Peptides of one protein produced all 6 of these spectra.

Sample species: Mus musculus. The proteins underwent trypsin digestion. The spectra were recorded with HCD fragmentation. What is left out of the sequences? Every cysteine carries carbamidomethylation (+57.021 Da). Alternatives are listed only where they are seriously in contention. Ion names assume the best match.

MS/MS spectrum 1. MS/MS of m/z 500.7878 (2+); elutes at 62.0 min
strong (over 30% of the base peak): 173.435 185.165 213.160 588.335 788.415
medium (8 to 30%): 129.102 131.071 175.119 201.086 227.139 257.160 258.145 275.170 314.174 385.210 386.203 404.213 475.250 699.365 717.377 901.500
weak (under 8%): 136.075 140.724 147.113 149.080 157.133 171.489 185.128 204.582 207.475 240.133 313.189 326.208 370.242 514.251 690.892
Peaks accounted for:
- 129.102: y(1)-H2O
- 147.113: y(1)
- 157.133: internal-LA-CO
- 185.128: internal-LA
- 185.165: a(2)
- 201.086: internal-AE
- 213.160: b(2)
- 257.160: y(2)-H2O
- 258.145: y(2)-NH3
- 275.170: y(2)
- 385.210: internal-AELA
- 386.203: y(3)-H2O
- 404.213: y(3)
- 475.250: y(4)
- 588.335: y(5)
- 699.365: y(6)-H2O
- 717.377: y(6)
- 788.415: y(7)
- 901.500: y(8)
Candidate: VLAELAEQK (99%)

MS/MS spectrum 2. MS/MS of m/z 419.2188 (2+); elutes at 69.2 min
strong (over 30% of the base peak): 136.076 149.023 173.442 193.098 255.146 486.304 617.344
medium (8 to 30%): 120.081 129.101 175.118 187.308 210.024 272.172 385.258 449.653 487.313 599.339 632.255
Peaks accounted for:
- 136.076: Imm-Y
- 175.118: y(1)
- 193.098: a(2)
- 255.146: y(2)-NH3
- 272.172: y(2)
- 385.258: y(3)
- 486.304: y(4)
- 599.339: y(5)-H2O
- 617.344: y(5)
Candidate: GYMTLPR (99%)

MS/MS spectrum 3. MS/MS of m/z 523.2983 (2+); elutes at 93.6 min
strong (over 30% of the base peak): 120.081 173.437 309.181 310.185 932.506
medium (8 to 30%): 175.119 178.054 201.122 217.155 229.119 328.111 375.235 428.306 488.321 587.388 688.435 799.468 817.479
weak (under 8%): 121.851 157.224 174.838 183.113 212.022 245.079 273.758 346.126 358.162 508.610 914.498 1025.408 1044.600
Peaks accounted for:
- 175.119: y(1)
- 201.122: a(2)
- 229.119: b(2)
- 346.126: internal-DET
- 358.162: b(3)
- 375.235: y(3)
- 488.321: y(4)
- 587.388: y(5)
- 688.435: y(6)
- 799.468: y(7)-H2O
- 817.479: y(7)
- 914.498: y(8)-H2O
- 932.506: y(8)
Candidate: LDETVISLR (99%)

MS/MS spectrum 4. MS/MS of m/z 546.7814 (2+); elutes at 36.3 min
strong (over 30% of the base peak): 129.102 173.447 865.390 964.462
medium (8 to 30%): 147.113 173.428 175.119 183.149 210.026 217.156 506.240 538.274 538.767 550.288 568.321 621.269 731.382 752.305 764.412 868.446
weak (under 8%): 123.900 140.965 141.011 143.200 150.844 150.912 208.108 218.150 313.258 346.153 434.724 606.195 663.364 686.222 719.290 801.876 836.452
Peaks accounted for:
- 129.102: y(1)-H2O
- 147.113: y(1)
- 218.150: y(2)
- 313.258: a(3)
- 506.240: y(4)
- 621.269: y(5)
- 752.305: y(6)
- 865.390: y(7)
- 964.462: y(8)
Candidate: KVLMDCQAK (99%)

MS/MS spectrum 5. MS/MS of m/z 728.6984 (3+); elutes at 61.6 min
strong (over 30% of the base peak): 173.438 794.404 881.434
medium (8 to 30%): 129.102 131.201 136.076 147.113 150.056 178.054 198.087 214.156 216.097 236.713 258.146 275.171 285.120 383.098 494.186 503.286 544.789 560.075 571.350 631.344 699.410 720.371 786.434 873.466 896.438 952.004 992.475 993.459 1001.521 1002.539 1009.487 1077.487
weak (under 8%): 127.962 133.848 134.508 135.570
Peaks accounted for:
- 129.102: y(1)-H2O
- 136.076: Imm-Y
- 147.113: y(1)
- 198.087: internal-QS-H2O
- 216.097: internal-QS
- 258.146: y(2)-NH3
- 275.171: y(2)
- 494.186: internal-SYQD
- 503.286: y(4)
- 544.789: b(10)²⁺
- 571.350: b(5)
- 631.344: y(5)
- 699.410: b(6)
- 786.434: b(7)
- 794.404: y(6)
- 873.466: b(8)
- 881.434: y(7)
- 992.475: y(8)-NH3
- 1001.521: b(9)
- 1009.487: y(8)
Candidate: KLSLEQSSQSSQSYQDIQK (99%)

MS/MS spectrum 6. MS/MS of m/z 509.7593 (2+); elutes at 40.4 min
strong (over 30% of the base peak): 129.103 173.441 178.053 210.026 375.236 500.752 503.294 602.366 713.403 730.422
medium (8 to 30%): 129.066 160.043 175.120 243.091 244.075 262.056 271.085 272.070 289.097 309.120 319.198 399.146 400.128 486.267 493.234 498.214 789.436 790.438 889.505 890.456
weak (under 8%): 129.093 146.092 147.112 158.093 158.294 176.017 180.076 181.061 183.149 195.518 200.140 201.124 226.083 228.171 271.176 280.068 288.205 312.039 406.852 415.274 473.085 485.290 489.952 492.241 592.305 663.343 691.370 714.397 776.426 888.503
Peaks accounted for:
- 158.093: y(1)-NH3
- 175.120: y(1)
- 201.124: internal-SL
- 271.085: b(2)-H2O
- 271.176: y(2)-NH3
- 272.070: b(2)-NH3
- 288.205: y(2)
- 289.097: b(2)
- 375.236: y(3)
- 399.146: b(3)-H2O
- 400.128: b(3)-NH3
- 485.290: y(4)-H2O
- 486.267: y(4)-NH3
- 498.214: b(4)-H2O
- 500.752: prec-H2O²⁺
- 503.294: y(4)
- 602.366: y(5)
- 713.403: y(6)-NH3
- 730.422: y(6)
- 890.456: y(7)
Candidate: QCQVQSLR (99%)

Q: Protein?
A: Coiled-coil domain containing 185 (Ccdc185, Q3V118).

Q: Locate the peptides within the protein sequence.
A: GYMTLPR (69-75), LDETVISLR (235-243), QCQVQSLR (373-380), KVLMDCQAK (434-442), KLSLEQSSQSSQSYQDIQK (449-467), VLAELAEQK (509-517).

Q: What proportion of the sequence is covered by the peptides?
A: Coverage by residue: 61 of 621 (10%).